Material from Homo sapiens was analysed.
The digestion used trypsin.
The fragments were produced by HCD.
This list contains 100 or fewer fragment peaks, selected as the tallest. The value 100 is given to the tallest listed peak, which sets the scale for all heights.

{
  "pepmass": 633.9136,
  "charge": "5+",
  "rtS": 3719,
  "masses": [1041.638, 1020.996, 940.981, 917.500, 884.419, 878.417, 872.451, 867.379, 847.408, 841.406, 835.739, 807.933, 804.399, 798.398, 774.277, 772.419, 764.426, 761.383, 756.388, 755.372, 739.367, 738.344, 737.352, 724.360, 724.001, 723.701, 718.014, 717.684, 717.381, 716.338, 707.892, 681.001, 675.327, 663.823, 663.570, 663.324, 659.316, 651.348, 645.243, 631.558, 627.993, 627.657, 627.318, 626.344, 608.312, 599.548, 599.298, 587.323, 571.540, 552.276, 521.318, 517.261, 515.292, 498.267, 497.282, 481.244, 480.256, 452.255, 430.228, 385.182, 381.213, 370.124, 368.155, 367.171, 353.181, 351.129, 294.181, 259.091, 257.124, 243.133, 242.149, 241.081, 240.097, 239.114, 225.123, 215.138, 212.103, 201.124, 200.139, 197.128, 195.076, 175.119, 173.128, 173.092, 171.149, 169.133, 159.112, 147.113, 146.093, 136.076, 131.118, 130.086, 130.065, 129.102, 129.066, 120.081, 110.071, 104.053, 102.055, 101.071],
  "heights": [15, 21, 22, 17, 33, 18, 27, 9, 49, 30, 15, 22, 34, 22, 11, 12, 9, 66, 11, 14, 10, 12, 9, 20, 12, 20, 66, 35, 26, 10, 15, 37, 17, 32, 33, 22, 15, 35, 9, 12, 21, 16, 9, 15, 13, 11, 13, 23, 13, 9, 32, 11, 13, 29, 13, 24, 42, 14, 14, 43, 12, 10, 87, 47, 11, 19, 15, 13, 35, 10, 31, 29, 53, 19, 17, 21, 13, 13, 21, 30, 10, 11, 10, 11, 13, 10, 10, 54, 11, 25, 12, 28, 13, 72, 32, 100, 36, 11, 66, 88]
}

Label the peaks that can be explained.
F immonium at 120.081 | a1 at 101.071 | b3-NH3 at 368.155 | y1-H2O at 129.102 | E immonium at 102.055 | y19+++ at 761.383 | y1 at 147.113 | b2-NH3 at 240.097 | y21+++ at 847.408 | b3-H2O at 367.171 | b3 at 385.182 | b4-H2O at 480.256 | y17+++ at 681.001 | H immonium at 110.071 | b2 at 257.124 | y11++ at 651.348 | y20+++ at 804.399 | b7 at 884.419 | int QL at 242.149 | int EE-H2O at 241.081 | b4 at 498.267 | y1-NH3 at 130.086 | y15++ at 872.451 | b4-NH3 at 481.244 | y10++ at 587.323 | y16++ at 940.981 | y14++ at 807.933 | int EL-CO at 215.138 | y16+++ 13C at 627.993 | y17++ at 1020.996 | b2-H2O at 239.114 | int EL-H2O at 225.123 | y16+++ at 627.657 | y2 at 294.181 | y12++ at 707.892 | y4 at 452.255 | b6 at 755.372 | int TV at 201.124 | b5-H2O at 608.312 | int EE at 259.091 | y13++ at 772.419 | b6-NH3 at 738.344 | y3 at 381.213 | int TV-CO at 173.128 | int EL at 243.133 | b6-H2O at 737.352 | b7-NH3 at 867.379

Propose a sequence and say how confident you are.
QQQLQEELQC(+57.02)HEAELQHLRDTVASFK
Probability: 99%
Close rivals: none

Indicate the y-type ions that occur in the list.
y1, y2, y3, y4, y10, y11, y12, y13, y14, y15, y16, y17, y19, y20 and y21.

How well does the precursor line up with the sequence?
The mass error is +0.2 ppm, as the calculated m/z is 633.9135.